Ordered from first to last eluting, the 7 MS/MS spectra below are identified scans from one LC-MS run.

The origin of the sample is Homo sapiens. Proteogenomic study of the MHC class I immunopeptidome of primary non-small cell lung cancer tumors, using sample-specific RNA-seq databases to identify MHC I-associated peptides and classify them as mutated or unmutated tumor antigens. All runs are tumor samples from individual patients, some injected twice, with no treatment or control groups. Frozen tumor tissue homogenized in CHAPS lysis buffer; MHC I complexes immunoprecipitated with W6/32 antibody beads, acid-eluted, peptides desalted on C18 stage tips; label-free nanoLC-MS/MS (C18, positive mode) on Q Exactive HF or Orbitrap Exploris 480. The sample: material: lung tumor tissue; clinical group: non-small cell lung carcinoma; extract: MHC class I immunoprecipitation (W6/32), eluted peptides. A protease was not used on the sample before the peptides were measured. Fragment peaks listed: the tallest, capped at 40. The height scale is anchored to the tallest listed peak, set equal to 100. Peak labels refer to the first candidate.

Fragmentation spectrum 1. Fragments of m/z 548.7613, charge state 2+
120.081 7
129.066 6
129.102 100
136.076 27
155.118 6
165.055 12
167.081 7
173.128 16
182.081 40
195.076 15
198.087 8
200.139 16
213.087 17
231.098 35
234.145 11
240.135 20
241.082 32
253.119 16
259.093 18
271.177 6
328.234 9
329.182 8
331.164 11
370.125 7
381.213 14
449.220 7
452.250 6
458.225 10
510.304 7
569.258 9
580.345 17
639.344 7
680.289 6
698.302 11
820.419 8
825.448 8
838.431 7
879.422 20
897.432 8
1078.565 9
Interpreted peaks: y1 (182.081), y2 (253.119), y3 (381.213), y4 (452.250), y5 (580.345), y7 (838.431), b2 (259.093), b8(2+) (458.225), y7-H2O (820.419), b2-H2O (241.082), b3-H2O (370.125), b6-H2O (698.302), b8-H2O (897.432), b8-H2O(2+) (449.220), a2 (231.098), internal KA (200.139), internal AKA (271.177), internal KAK (328.234), internal EKA (329.182), imm Y (136.076)
Peptide: EEEEKAKAY
P(correct): 0.99
Other possibilities: none close
Precursor error: -0.3 ppm | From protein: Zinc finger matrin-type protein 2 (ZMAT2, Q96NC0) | Protein positions: 151-159

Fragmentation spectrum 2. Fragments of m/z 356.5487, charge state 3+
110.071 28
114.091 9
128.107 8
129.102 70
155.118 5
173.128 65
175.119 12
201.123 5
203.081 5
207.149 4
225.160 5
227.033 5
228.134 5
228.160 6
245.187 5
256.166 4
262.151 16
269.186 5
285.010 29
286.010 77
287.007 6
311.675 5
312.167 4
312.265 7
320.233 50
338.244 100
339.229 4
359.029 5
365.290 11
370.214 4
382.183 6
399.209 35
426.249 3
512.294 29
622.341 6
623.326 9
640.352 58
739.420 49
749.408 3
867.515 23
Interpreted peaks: y1 (175.119), y2 (262.151), y3 (399.209), y4 (512.294), y5 (640.352), y6 (739.420), y6(2+) (370.214), y7 (867.515), b2 (201.123), y3-NH3 (382.183), y5-H2O (622.341), y5-NH3 (623.326), y5-H2O(2+) (311.675), y5-NH3(2+) (312.167), a2 (173.128), internal VQ (228.134), imm H (110.071)
Peptide: TVKVQIHSR
P(correct): 0.99
Other possibilities: none close
Precursor error: -0.4 ppm | From protein: Ubiquitin carboxyl-terminal hydrolase 33 (USP33, Q8TEY7) | Protein positions: 399-407

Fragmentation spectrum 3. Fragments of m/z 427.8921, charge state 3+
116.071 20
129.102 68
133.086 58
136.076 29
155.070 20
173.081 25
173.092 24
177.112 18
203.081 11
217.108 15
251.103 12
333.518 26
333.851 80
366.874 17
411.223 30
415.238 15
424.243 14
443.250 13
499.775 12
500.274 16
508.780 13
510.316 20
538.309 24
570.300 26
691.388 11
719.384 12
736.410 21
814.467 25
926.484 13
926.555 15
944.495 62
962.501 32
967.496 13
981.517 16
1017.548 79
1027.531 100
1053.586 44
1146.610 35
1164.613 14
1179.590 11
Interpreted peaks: b6 (719.384), b7(2+) (424.243), b8 (962.501), b5-H2O (538.309), b7-H2O(2+) (415.238), b8-H2O (944.495), a2 (173.092), a6 (691.388), imm Y (136.076)
Peptide: EARKAYKDMVA
P(correct): 0.90
Other possibilities: none close
Precursor error: -0.2 ppm | From protein: Selenocysteine insertion sequence-binding protein 2-like (SECISBP2L, Q93073) | Protein positions: 813-823

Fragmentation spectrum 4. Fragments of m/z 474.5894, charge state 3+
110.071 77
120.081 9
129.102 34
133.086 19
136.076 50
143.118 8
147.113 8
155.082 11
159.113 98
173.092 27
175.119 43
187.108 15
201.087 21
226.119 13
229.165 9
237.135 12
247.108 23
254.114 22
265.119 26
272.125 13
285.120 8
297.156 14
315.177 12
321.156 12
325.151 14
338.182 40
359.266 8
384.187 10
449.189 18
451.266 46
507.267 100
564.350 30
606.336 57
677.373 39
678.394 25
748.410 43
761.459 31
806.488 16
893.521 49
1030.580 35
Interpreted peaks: y1 (175.119), y2 (338.182), y3 (451.266), y4 (564.350), y5 (678.394), y6 (806.488), y7 (893.521), y8 (1030.580), y2-NH3 (321.156), imm H (110.071), imm Y (136.076)
Peptide: EYVHSKNLIYR
P(correct): 0.99
Other possibilities: none close
Precursor error: +0.1 ppm

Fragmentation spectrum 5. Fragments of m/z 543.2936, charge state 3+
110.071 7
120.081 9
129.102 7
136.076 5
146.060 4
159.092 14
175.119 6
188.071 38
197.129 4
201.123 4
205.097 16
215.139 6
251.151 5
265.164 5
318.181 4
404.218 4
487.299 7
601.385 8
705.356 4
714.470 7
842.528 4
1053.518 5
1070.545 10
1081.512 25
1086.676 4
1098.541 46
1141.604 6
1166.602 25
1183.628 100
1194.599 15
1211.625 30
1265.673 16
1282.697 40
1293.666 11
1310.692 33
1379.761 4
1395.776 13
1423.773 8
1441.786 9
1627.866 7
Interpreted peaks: y1 (205.097), y2 (318.181), b8 (1098.541), b9 (1211.625), b10 (1310.692), b11 (1423.773), b8-NH3 (1081.512), b9-NH3 (1194.599), b10-NH3 (1293.666), a8 (1070.545), a9 (1183.628), a10 (1282.697), a11 (1395.776), parent (1627.866), imm W (159.092)
Peptide: REREERQNIVLW
P(correct): 0.90
Other possibilities: none close
Precursor error: -0.0 ppm | From protein: Vacuole membrane protein 1 (VMP1, Q96GC9) | Protein positions: 36-47

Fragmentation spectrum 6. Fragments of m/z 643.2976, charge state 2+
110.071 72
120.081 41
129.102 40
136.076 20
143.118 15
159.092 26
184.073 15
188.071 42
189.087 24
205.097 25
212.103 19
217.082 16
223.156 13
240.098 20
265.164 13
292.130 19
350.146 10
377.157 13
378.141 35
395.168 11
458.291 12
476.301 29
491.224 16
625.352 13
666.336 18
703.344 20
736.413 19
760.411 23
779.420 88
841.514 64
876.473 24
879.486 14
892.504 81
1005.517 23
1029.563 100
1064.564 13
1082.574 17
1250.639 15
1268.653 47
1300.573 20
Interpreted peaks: y1 (205.097), y5 (736.413), b2 (217.082), y7-CH4SO (876.473), y8-CH4SO (1005.517), a2 (189.087), imm Y (136.076), imm W (159.092)
Peptide: SEEGM[+15.9949]YVLRW
P(correct): 0.90
Other possibilities: none close
Precursor error: -0.2 ppm | From protein: Tyrosine-protein kinase JAK1 (JAK1, P23458) | Protein positions: 458-467

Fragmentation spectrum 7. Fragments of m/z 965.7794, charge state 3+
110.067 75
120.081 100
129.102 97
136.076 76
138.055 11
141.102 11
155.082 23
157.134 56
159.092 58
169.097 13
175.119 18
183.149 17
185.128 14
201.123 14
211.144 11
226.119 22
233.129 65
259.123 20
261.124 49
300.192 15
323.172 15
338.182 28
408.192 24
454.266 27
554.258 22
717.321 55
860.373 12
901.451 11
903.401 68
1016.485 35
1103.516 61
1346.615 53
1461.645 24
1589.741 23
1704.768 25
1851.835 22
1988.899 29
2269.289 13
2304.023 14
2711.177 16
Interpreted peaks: y1 (175.119), y2 (338.182), y4 (554.258), y5 (717.321), y6 (903.401), y7 (1016.485), y8 (1103.516), y10 (1346.615), y11 (1461.645), y12 (1589.741), y13 (1704.768), y14 (1851.835), y15 (1988.899), y17 (2304.023), b2 (185.128), a2 (157.134), internal LP-CO (183.149), internal SL (201.123), internal LP (211.144), internal PY-CO (233.129), internal PY (261.124), internal PYF (408.192), internal PYFWEH (860.373), imm F (120.081), imm Y (136.076), imm W (159.092)
Peptide: ALPYFWEHFDKDGWSLWYSEYR
P(correct): 0.99
Other possibilities: none close
Precursor error: +1.2 ppm | From protein: Elongation factor 1-gamma (EEF1G, P26641) | Protein positions: 306-327